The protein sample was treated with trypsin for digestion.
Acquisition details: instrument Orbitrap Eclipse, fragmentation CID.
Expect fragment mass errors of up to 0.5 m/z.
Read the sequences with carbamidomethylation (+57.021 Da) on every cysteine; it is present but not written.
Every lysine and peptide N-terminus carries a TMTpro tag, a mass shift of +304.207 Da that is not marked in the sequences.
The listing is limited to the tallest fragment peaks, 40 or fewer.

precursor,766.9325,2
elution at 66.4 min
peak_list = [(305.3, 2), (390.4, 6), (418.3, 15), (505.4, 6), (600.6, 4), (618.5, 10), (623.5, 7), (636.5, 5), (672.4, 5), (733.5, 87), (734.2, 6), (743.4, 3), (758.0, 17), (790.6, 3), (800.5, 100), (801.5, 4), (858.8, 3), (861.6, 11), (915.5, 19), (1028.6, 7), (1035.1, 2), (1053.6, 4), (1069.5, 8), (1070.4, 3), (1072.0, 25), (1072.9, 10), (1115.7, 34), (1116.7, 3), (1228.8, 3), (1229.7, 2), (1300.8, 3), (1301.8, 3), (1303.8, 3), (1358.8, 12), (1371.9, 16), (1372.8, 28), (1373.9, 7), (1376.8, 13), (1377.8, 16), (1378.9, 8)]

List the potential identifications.
- ISLDGAPISAER [99%]

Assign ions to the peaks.
390.4	a1
418.3	b1
505.4	b2
600.6	b3-H2O
618.5	b3
672.4	y6
733.5	b4
743.4	y7
758.0	p-H2O²⁺
790.6	b5
800.5	y8
801.5	y8 13C
861.6	b6
915.5	y9
1028.6	y10
1053.6	b8-H2O
1115.7	y11
1116.7	y11 13C
1358.8	b11

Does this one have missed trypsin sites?
None were missed.